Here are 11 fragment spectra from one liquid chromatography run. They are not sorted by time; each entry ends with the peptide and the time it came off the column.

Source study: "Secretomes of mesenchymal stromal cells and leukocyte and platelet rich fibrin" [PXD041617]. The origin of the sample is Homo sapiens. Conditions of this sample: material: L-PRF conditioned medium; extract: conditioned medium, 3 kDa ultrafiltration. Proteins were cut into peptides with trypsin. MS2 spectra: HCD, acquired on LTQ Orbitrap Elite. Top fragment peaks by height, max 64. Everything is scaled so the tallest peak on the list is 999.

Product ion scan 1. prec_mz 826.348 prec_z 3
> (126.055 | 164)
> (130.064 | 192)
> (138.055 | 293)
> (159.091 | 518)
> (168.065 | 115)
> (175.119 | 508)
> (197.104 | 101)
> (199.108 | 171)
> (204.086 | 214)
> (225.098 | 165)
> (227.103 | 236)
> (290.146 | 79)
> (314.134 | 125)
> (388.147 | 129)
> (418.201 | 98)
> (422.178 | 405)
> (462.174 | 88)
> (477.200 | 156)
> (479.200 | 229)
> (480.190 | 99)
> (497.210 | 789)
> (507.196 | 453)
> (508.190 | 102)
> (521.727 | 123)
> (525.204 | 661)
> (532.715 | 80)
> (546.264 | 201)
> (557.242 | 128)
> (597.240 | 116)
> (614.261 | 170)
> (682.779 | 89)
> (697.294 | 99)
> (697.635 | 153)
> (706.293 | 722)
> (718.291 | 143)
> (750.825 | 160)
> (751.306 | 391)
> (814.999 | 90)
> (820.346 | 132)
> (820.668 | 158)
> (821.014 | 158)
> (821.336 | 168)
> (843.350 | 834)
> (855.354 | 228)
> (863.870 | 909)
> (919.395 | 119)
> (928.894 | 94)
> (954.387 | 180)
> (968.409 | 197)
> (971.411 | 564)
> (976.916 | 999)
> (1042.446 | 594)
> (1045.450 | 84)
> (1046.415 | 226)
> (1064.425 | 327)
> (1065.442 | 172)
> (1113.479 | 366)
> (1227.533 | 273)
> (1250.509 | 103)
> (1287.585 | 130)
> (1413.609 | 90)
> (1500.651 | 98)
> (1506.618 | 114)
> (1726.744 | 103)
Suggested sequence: GDQSHPEPESWNAAQHC[Carbamidomethyl]QQDR (confidence 99%)
Ions assigned: 159.091 immonium W; 175.119 y(1); 197.104 int. SH-CO; 199.108 int. PE-CO; 225.098 int. SH; 227.103 int. PE; 290.146 y(2); 314.134 int. PES; 388.147 b(4); 418.201 y(3); 422.178 y(6)^2+; 477.200 y(7)-H2O^2+; 480.190 b(9)-H2O^2+; 497.210 a(5); 507.196 b(5)-H2O; 521.727 y(8)^2+; 525.204 b(5); 532.715 b(10)^2+; 546.264 y(4); 557.242 y(9)^2+; 614.261 y(10)^2+; 682.779 b(12)^2+; 706.293 y(5); 718.291 b(13)^2+; 750.825 y(12)^2+; 751.306 b(7); 820.346 parent-H2O^3+; 820.668 parent-NH3^3+; 843.350 y(6); 855.354 y(14)-NH3^2+; 863.870 y(14)^2+; 919.395 y(15)-H2O^2+; 954.387 y(7)-NH3; 968.409 y(16)-NH3^2+; 971.411 y(7); 976.916 y(16)^2+; 1042.446 y(8); 1045.450 y(17)^2+; 1046.415 b(10)-H2O; 1064.425 b(10); 1113.479 y(9); 1227.533 y(10); 1250.509 b(11); 1413.609 y(11); 1500.651 y(12); 1506.618 b(14); 1726.744 y(14)
RT: 24.6 min

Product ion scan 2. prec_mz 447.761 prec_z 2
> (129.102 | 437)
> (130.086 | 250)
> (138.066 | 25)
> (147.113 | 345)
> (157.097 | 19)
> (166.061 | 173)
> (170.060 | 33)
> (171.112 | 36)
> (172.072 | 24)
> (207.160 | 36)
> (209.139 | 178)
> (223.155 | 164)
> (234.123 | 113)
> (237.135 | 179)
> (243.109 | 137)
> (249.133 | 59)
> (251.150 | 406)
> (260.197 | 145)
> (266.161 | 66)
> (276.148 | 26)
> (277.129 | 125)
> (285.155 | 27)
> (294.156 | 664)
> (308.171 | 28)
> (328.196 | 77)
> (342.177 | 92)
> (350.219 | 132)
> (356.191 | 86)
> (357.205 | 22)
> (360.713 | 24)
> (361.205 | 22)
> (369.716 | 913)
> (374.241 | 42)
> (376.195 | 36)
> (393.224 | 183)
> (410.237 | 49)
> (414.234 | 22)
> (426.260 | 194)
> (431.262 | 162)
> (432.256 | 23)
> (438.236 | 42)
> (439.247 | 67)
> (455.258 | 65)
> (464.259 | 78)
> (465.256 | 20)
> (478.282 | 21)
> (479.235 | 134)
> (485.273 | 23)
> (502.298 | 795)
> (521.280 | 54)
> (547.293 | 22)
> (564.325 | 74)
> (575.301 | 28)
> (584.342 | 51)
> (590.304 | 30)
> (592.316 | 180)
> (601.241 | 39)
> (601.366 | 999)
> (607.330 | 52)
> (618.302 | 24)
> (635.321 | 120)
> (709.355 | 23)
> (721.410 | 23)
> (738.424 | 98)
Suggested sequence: [Carbamyl]-LHVAGNLK (confidence 85%)
Ions assigned: 129.102 a(1); 130.086 y(1)-NH3; 147.113 y(1); 157.097 b(1); 171.112 int. VA; 172.072 int. GN; 209.139 int. HV-CO; 237.135 int. HV; 243.109 int. AGN; 260.197 y(2); 266.161 a(2); 276.148 b(2)-H2O; 285.155 int. GNL; 294.156 b(2); 308.171 int. HVA; 342.177 int. VAGN; 356.191 int. AGNL; 361.205 y(7)-NH3^2+; 369.716 y(7)^2+; 374.241 y(3); 393.224 b(3); 414.234 y(4)-NH3; 431.262 y(4); 439.247 parent-NH3^2+; 464.259 b(4); 485.273 y(5)-NH3; 502.298 y(5); 521.280 b(5); 584.342 y(6)-NH3; 601.366 y(6); 607.330 a(6); 618.302 b(6)-NH3; 635.321 b(6); 738.424 y(7)
RT: 39.5 min

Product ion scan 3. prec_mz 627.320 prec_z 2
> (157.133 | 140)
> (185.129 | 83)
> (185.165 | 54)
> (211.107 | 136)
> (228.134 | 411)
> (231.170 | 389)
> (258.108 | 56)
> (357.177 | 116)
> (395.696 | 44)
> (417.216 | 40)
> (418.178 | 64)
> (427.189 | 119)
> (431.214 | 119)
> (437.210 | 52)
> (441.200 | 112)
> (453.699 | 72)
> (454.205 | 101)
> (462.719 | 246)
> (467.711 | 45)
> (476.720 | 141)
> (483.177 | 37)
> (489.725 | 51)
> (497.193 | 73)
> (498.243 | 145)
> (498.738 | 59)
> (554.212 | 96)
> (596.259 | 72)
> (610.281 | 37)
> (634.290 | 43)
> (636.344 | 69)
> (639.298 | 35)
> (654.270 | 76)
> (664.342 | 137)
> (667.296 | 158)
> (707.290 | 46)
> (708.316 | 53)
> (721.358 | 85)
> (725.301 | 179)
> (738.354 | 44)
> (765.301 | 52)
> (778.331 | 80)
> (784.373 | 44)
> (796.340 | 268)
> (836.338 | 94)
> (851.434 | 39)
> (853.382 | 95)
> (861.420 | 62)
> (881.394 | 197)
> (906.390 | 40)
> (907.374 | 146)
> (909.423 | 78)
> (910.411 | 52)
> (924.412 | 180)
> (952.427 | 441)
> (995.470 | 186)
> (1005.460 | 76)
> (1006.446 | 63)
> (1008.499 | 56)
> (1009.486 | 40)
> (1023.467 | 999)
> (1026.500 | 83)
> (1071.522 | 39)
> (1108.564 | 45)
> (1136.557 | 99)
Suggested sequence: VQELGHGC[Carbamidomethyl]AALV (confidence 99%)
Ions assigned: 157.133 int. AL-CO; 185.129 int. AL; 211.107 b(2)-NH3; 228.134 b(2); 231.170 y(2); 258.108 int. QE; 357.177 b(3); 441.200 b(8)^2+; 467.711 b(9)-H2O^2+; 476.720 b(9)^2+; 636.344 a(6); 664.342 b(6); 721.358 b(7); 784.373 y(8); 881.394 b(8); 952.427 b(9); 995.470 a(10); 1005.460 b(10)-H2O; 1006.446 b(10)-NH3; 1008.499 y(10)-H2O; 1023.467 b(10); 1026.500 y(10); 1136.557 b(11)
RT: 49.1 min

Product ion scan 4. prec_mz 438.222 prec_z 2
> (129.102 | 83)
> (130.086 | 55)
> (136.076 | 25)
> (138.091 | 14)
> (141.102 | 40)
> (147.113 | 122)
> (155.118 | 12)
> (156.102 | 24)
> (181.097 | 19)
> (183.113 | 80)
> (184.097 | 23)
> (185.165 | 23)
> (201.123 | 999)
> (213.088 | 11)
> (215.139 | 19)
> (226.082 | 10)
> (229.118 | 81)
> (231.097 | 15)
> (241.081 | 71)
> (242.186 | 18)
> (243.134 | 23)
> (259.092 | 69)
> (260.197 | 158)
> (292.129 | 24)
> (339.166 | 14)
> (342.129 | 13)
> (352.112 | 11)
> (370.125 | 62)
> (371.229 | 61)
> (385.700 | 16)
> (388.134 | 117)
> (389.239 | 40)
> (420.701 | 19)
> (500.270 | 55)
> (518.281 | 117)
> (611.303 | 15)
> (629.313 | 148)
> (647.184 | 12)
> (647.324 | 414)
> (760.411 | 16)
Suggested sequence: DLEEELK (confidence 99%)
Ions assigned: 129.102 y(1)-H2O; 130.086 y(1)-NH3; 147.113 y(1); 201.123 a(2); 215.139 int. LE-CO; 229.118 b(2); 231.097 int. EE-CO; 241.081 int. EE-H2O; 242.186 y(2)-H2O; 243.134 int. LE; 259.092 int. EE; 260.197 y(2); 370.125 int. EEE-H2O; 371.229 y(3)-H2O; 388.134 int. EEE; 389.239 y(3); 500.270 y(4)-H2O; 518.281 y(4); 629.313 y(5)-H2O; 647.324 y(5); 760.411 y(6)
RT: 45.6 min

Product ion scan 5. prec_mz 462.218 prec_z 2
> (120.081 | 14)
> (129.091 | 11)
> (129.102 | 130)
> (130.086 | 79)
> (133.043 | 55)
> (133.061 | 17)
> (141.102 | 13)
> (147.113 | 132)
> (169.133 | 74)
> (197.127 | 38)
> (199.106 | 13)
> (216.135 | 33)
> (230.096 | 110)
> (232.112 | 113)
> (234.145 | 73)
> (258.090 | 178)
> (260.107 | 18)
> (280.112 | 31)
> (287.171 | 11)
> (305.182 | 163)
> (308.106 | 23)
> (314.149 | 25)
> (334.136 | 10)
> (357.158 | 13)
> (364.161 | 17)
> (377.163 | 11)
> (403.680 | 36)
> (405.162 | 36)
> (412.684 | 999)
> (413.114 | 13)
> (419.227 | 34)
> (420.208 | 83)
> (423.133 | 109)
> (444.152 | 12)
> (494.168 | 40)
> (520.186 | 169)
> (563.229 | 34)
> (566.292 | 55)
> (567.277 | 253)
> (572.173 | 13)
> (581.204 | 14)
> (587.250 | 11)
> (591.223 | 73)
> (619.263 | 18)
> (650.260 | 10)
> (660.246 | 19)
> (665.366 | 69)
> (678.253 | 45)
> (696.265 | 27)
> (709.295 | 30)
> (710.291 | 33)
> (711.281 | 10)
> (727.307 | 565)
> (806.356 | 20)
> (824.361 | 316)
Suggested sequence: VPC[Carbamidomethyl]FDASK (confidence 99%)
Ions assigned: 120.081 immonium F; 129.102 y(1)-H2O; 130.086 y(1)-NH3; 133.043 immonium C(cam); 147.113 y(1); 169.133 a(2); 197.127 b(2); 216.135 y(2)-H2O; 230.096 int. PC[Carbamidomethyl]-CO; 234.145 y(2); 258.090 int. PC[Carbamidomethyl]; 280.112 int. C[Carbamidomethyl]F-CO; 287.171 y(3)-H2O; 305.182 y(3); 308.106 int. C[Carbamidomethyl]F; 357.158 b(3); 364.161 y(6)^2+; 403.680 y(7)-H2O^2+; 405.162 int. PC[Carbamidomethyl]F; 412.684 y(7)^2+; 420.208 y(4); 423.133 int. C[Carbamidomethyl]FD; 494.168 int. C[Carbamidomethyl]FDA; 520.186 int. PC[Carbamidomethyl]FD; 567.277 y(5); 591.223 int. PC[Carbamidomethyl]FDA; 678.253 int. PC[Carbamidomethyl]FDAS; 709.295 y(6)-H2O; 727.307 y(6); 806.356 y(7)-H2O; 824.361 y(7)
RT: 31.4 min

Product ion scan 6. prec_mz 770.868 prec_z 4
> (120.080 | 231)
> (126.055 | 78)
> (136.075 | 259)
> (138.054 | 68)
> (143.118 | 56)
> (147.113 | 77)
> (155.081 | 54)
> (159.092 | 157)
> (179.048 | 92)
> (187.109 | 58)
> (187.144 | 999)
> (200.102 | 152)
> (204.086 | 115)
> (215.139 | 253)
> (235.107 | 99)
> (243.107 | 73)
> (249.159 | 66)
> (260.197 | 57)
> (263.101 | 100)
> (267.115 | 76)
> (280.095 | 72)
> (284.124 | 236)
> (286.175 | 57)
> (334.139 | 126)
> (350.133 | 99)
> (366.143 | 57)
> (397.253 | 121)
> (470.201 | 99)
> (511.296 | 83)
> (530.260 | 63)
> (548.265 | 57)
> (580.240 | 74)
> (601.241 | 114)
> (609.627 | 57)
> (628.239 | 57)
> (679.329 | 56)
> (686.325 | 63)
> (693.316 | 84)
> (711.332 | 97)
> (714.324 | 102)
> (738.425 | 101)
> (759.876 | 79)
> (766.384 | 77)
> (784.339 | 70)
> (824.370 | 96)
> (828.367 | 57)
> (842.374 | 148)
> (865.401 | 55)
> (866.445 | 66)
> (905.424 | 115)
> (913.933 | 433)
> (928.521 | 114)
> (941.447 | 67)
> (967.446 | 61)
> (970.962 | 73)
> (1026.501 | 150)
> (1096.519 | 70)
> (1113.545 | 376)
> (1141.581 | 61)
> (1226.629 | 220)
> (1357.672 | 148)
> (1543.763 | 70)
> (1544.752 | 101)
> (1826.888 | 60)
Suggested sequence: TLFDAYMVAQNPGEWMLSC[Carbamidomethyl]QNLNHLK (confidence 99%)
Ions assigned: 120.080 immonium F; 136.075 immonium Y; 147.113 y(1); 155.081 int. PG; 159.092 immonium W; 187.144 a(2); 200.102 int. AQ; 215.139 b(2); 235.107 int. AY; 243.107 int. QN; 260.197 y(2); 263.101 int. FD; 284.124 int. PGE; 334.139 int. FDA; 350.133 int. DAY; 397.253 y(3); 470.201 int. PGEW; 511.296 y(4); 530.260 b(5)-H2O; 548.265 b(5); 601.241 int. PGEWM; 609.627 y(15)^3+; 679.329 y(11)^2+; 693.316 b(6)-H2O; 711.332 b(6); 714.324 int. PGEWML; 738.425 y(6); 824.370 b(7)-H2O; 842.374 b(7); 865.401 y(14)^2+; 905.424 y(15)-NH3^2+; 913.933 y(15)^2+; 941.447 b(8); 970.962 y(16)^2+; 1026.501 y(8); 1096.519 y(9)-NH3; 1113.545 y(9); 1226.629 y(10); 1357.672 y(11); 1543.763 y(12); 1826.888 y(15)
RT: 144.4 min

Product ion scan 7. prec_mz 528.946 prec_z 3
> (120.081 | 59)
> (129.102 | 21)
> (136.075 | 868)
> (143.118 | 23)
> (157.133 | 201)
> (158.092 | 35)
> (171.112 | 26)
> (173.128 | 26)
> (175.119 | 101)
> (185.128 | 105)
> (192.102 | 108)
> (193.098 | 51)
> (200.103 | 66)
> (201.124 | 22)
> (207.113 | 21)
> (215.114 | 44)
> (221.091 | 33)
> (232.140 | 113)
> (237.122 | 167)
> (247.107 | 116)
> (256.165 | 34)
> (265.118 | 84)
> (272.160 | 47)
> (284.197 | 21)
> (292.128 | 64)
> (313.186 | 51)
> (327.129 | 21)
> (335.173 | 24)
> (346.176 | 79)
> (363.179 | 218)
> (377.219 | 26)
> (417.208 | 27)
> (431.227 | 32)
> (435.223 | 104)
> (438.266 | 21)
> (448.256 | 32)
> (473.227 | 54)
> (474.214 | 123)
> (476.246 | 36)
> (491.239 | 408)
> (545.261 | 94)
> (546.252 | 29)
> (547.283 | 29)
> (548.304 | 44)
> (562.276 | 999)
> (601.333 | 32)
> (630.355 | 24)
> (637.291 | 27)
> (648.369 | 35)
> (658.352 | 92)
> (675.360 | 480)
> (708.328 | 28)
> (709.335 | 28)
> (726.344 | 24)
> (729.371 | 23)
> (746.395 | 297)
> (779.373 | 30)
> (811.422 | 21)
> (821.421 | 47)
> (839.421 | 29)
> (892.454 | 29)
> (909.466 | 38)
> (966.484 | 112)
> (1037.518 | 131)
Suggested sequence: YTVAIAGYALAQMGR (confidence 99%)
Ions assigned: 136.075 immonium Y; 143.118 int. VA-CO; 157.133 int. AI-CO; 158.092 y(1)-NH3; 171.112 int. VA; 173.128 int. TV-CO; 175.119 y(1); 185.128 int. AI; 193.098 int. GY-CO; 200.103 int. AQ; 201.124 int. TV; 215.114 y(2)-NH3; 221.091 int. GY; 232.140 y(2); 237.122 a(2); 247.107 b(2)-H2O; 256.165 int. AIA; 265.118 b(2); 272.160 int. TVA; 284.197 int. VAI; 292.128 int. AGY; 313.186 int. LAQ; 346.176 b(3)-H2O; 363.179 y(3); 435.223 b(4); 473.227 y(4)-H2O; 474.214 y(4)-NH3; 491.239 y(4); 548.304 b(5); 562.276 y(5); 601.333 b(6)-H2O; 658.352 b(7)-H2O; 675.360 y(6); 729.371 y(7)-NH3; 746.395 y(7); 821.421 b(8)-H2O; 839.421 b(8); 892.454 b(9)-H2O; 909.466 y(8); 966.484 y(9); 1037.518 y(10)
RT: 113.9 min

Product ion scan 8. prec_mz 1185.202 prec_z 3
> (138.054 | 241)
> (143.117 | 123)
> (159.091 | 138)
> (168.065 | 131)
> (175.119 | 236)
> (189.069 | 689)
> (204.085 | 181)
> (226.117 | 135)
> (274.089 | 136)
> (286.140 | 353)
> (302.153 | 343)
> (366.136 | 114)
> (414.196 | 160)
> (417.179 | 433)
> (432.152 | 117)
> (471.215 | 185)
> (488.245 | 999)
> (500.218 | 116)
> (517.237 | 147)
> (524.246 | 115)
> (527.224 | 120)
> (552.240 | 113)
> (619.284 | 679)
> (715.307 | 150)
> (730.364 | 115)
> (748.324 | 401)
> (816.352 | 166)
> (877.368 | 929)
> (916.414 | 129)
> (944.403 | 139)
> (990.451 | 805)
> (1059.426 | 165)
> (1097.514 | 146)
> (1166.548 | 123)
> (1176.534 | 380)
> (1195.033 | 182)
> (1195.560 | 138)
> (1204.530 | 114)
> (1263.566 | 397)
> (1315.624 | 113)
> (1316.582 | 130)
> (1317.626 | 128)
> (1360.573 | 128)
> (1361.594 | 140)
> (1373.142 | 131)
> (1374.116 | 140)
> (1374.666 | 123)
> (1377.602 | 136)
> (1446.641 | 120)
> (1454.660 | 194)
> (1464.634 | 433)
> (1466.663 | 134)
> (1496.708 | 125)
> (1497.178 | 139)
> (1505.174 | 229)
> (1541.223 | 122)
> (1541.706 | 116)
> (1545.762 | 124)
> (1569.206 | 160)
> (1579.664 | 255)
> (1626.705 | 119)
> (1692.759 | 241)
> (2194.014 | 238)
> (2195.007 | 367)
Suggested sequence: MGLDGATYDLEGHPQYLLDSNSWIEEMPSER (confidence 99%)
Ions assigned: 159.091 immonium W; 175.119 y(1); 189.069 b(2); 226.117 int. PQ; 286.140 int. GLD; 302.153 b(3); 417.179 b(4); 471.215 y(4)-NH3; 488.245 y(4); 527.224 b(6)-H2O; 619.284 y(5); 748.324 y(6); 877.368 y(7); 990.451 y(8); 1097.514 y(18)^2+; 1176.534 y(9); 1263.566 y(10); 1315.624 y(22)^2+; 1360.573 b(13); 1373.142 y(23)^2+; 1377.602 y(11); 1446.641 y(12)-H2O; 1454.660 y(24)^2+; 1464.634 y(12); 1505.174 y(25)^2+; 1569.206 y(27)^2+; 1579.664 y(13); 1626.705 y(28)^2+; 1692.759 y(14); 2194.014 y(18); 2195.007 y(18) iso1
RT: 142.6 min

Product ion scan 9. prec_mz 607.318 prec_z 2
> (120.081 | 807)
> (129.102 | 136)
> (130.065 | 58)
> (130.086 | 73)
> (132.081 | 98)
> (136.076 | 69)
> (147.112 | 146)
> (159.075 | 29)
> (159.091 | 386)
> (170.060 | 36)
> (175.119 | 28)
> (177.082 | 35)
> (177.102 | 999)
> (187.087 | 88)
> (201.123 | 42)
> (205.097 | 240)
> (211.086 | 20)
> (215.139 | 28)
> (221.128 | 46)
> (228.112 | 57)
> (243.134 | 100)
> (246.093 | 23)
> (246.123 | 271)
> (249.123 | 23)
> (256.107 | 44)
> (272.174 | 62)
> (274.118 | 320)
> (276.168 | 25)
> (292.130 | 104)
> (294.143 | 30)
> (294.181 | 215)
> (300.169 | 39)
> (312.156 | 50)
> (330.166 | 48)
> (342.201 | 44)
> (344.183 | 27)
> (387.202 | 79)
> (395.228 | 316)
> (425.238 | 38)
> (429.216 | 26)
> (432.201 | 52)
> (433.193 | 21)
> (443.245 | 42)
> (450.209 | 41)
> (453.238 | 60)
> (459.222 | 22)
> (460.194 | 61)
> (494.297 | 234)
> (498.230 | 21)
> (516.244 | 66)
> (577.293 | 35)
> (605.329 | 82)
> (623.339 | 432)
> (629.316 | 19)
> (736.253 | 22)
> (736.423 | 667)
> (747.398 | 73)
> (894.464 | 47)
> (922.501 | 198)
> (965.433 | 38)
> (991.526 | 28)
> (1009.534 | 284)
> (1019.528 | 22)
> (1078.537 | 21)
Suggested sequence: GFSWIEVTFK (confidence 99%)
Ions assigned: 120.081 immonium F; 129.102 y(1)-H2O; 130.086 y(1)-NH3; 147.112 y(1); 159.091 immonium W; 177.102 a(2); 187.087 b(2)-H2O; 201.123 int. VT; 205.097 b(2); 215.139 int. IE-CO; 221.128 int. TF-CO; 243.134 int. IE; 249.123 int. TF; 272.174 int. WI-CO; 274.118 b(3)-H2O; 276.168 y(2)-H2O; 292.130 b(3); 294.181 y(2); 300.169 int. WI; 312.156 int. EVT-H2O; 330.166 int. EVT; 342.201 int. IEV; 387.202 int. SWI; 395.228 y(3); 429.216 int. WIE; 453.238 y(7)-NH3^2+; 460.194 b(4)-H2O; 494.297 y(4); 516.244 int. SWIE; 605.329 y(5)-H2O; 623.339 y(5); 736.423 y(6); 922.501 y(7); 991.526 y(8)-H2O; 1009.534 y(8)
RT: 124.5 min

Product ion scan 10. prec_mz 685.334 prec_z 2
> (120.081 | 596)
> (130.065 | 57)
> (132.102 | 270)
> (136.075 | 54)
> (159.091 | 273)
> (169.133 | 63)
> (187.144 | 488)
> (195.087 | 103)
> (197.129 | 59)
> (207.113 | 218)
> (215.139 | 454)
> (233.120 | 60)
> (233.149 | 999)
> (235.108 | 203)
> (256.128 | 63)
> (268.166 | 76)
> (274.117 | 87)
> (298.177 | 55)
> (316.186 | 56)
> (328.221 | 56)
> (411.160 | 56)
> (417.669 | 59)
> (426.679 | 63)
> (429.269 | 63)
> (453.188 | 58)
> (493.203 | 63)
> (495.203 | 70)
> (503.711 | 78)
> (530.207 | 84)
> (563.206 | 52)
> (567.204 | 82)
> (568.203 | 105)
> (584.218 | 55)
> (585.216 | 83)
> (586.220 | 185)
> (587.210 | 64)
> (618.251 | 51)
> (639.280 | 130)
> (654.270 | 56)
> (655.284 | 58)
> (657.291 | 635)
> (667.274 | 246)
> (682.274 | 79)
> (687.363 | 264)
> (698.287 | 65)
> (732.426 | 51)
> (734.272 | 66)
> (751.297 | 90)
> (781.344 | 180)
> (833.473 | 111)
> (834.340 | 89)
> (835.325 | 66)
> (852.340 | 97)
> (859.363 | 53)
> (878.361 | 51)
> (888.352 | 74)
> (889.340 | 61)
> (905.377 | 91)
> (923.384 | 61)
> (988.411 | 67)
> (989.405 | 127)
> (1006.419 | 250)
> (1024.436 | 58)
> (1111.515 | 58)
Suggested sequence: FSGSNSGNTATLTI (confidence 99%)
Ions assigned: 120.081 immonium F; 132.102 y(1); 207.113 a(2); 215.139 y(2)-H2O; 233.149 y(2); 235.108 b(2); 274.117 b(3)-H2O; 298.177 int. TLT-H2O; 316.186 int. TLT; 328.221 y(3)-H2O; 429.269 y(4)-H2O; 493.203 b(5); 563.206 b(6)-NH3; 734.272 b(8)-NH3; 751.297 b(8); 834.340 b(9)-H2O; 835.325 b(9)-NH3; 852.340 b(9); 905.377 b(10)-H2O; 923.384 b(10); 1006.419 b(11)-H2O; 1024.436 b(11)
RT: 80.1 min

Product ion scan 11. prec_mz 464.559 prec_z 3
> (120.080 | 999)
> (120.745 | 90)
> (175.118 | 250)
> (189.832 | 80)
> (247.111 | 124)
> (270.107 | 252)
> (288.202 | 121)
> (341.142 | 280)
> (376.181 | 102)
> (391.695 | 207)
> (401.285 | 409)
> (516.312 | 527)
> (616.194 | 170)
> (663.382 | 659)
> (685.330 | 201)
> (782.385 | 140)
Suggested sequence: DC[Carbamidomethyl]PGDALFDLLR (confidence 99%)
Ions assigned: 120.080 immonium F; 175.118 y(1); 270.107 int. PGD; 288.202 y(2); 341.142 int. PGDA; 401.285 y(3); 516.312 y(4); 616.194 b(6); 663.382 y(5)
RT: 152.9 min